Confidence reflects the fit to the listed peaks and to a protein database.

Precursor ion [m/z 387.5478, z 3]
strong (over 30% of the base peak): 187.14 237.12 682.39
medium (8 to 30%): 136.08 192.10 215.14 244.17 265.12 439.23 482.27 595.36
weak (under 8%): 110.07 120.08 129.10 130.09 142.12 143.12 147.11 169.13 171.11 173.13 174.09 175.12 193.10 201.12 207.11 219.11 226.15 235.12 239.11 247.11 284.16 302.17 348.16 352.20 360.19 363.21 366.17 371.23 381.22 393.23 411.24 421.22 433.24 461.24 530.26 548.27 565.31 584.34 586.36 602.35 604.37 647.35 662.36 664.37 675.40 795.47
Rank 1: TYTISITHPK
Confidence: confident, 99%
Modified residues: none
Elemental formula: C53H85N13O16
Monoisotopic mass: 1159.6237 Da
Mass error: -1.9 ppm
Intensity explained: 85%
Neutral mass: 1159.622 Da
Fragment ions: 110.07: immonium H; 129.10: y1-H2O; 130.09: y1-NH3; 136.08: immonium Y; 147.11: y1; 173.13: internal IS-CO; 187.14: internal TI-CO; 201.12: internal IS; 215.14: internal TI; 226.15: y2-H2O; 235.12: internal HP; 237.12: a2; 239.11: internal TH; 244.17: y2; 247.11: b2-H2O; 265.12: b2; 284.16: internal TIS-H2O; 302.17: internal TIS; 348.16: b3-H2O; 352.20: internal ITH; 363.21: y3-H2O; 366.17: b3; 381.22: y3; 439.23: internal SITH; 461.24: b4-H2O; 482.27: y4; 548.27: b5-H2O; 595.36: y5; 664.37: y6-H2O; 682.39: y6; 795.47: y7

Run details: Organism of origin: Homo sapiens. Fragmentation: HCD.